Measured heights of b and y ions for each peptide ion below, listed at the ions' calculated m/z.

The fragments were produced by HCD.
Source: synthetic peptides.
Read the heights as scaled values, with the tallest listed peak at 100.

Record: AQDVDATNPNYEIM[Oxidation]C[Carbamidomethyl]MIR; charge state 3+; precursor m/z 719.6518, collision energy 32
1431.639 = 2.8 = b13
1342.595 = 0.4 = y10
1318.555 = 1.6 = b12
1189.512 = 1.7 = b11
1026.449 = 2.2 = b10
815.353 = 7.7 = b8
600.262 = 1.4 = b6
529.225 = 6.1 = b5
484.722 = 0.6 = y7++
419.243 = 4.8 = y3
414.198 = 7.4 = b4
315.130 = 28.2 = b3
288.203 = 15.9 = y2
200.103 = 100.0 = b2
175.119 = 63.1 = y1

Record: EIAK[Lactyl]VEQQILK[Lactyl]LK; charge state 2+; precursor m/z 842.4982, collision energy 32
1370.825 = 11.1 = y10
1224.683 = 3.9 = b10
1170.709 = 85.5 = y9
1111.599 = 6.3 = b9
1071.641 = 100.0 = y8
942.598 = 21.7 = y7
870.457 = 3.2 = b7
814.540 = 21.9 = y6
686.481 = 10.6 = y5
613.356 = 14.1 = b5
585.858 = 6.4 = y9++
573.397 = 47.7 = y4
514.287 = 15.9 = b4
460.313 = 18.0 = y3
260.197 = 37.4 = y2
243.134 = 46.8 = b2
147.113 = 86.9 = y1

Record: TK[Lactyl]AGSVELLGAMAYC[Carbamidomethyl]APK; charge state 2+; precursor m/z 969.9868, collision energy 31
1695.808 = 18.4 = b16
1624.771 = 8.2 = b15
1566.766 = 1.8 = y15
1230.640 = 1.8 = b12
968.433 = 4.8 = y9
911.411 = 2.1 = y8
858.457 = 10.7 = b8
840.374 = 0.7 = y7
812.889 = 5.7 = b15++
783.886 = 1.1 = y15++
732.874 = 5.2 = b14++
616.330 = 13.1 = b6
597.804 = 2.5 = y11++
517.262 = 15.7 = b5
430.230 = 43.6 = b4
373.208 = 59.0 = b3
315.203 = 17.8 = y3
302.171 = 100.0 = b2
244.166 = 57.9 = y2
147.113 = 54.0 = y1

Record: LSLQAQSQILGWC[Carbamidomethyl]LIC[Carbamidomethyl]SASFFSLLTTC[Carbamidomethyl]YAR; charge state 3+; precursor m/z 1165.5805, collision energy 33
1465.714 = 100.0 = y12
1084.546 = 48.8 = y9
728.394 = 9.9 = b7
201.123 = 11.0 = b2
175.119 = 30.0 = y1

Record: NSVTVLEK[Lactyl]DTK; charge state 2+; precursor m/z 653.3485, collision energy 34
1005.546 = 87.8 = y8
904.499 = 27.8 = y7
805.430 = 100.0 = y6
692.346 = 70.9 = y5
563.304 = 39.6 = y4
402.198 = 16.9 = b4
363.187 = 25.7 = y3
301.151 = 49.3 = b3
248.160 = 22.4 = y2
202.082 = 59.3 = b2
147.113 = 95.7 = y1

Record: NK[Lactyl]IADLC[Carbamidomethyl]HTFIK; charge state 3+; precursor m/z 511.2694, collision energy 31
1104.551 = 0.2 = y9
918.487 = 0.7 = y7
727.398 = 1.4 = b6
645.372 = 25.7 = y5
636.806 = 1.1 = b10++
614.314 = 13.2 = b5
552.779 = 0.3 = y9++
512.748 = 3.1 = b8++
508.313 = 14.8 = y4
499.287 = 5.7 = b4
428.250 = 14.2 = b3
407.265 = 12.8 = y3
364.203 = 1.0 = b6++
323.190 = 11.5 = y5++
315.166 = 100.0 = b2
260.197 = 17.5 = y2
250.147 = 3.1 = b4++
204.136 = 2.3 = y3++
147.113 = 69.2 = y1

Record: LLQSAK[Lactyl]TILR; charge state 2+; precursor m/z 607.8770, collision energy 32
1101.663 = 5.2 = y9
988.579 = 73.5 = y8
927.551 = 0.2 = b8
860.520 = 100.0 = y7
773.488 = 34.0 = y6
713.419 = 0.3 = b6
702.451 = 26.0 = y5
551.335 = 2.4 = y9++
502.335 = 34.7 = y4
494.793 = 13.1 = y8++
430.764 = 0.5 = y7++
401.287 = 6.6 = y3
387.248 = 9.3 = y6++
357.213 = 2.1 = b6++
355.234 = 8.0 = b3
351.729 = 3.8 = y5++
288.203 = 16.6 = y2
227.175 = 55.9 = b2
175.119 = 51.9 = y1

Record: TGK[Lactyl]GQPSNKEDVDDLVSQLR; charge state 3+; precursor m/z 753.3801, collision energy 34
1714.861 = 6.5 = y15
1530.776 = 8.5 = y13
1416.733 = 7.5 = y12
1288.638 = 42.3 = y11
1214.565 = 9.2 = b11
1159.595 = 52.8 = y10
1099.538 = 20.7 = b10
1050.532 = 6.8 = y18++
1044.568 = 33.1 = y9
970.495 = 17.3 = b9
950.474 = 40.5 = y17++
945.500 = 84.5 = y8
857.934 = 100.0 = y15++
830.473 = 54.1 = y7
809.408 = 13.7 = y14++
772.347 = 6.4 = b14++
765.892 = 5.7 = y13++
715.446 = 50.6 = y6
708.870 = 9.4 = y12++
607.786 = 14.0 = b11++
602.362 = 81.8 = y5
544.273 = 21.3 = b5
503.294 = 74.1 = y4
416.262 = 9.6 = y3
416.214 = 15.9 = b4
359.193 = 74.7 = b3
288.203 = 6.1 = y2
175.119 = 67.9 = y1
159.076 = 11.1 = b2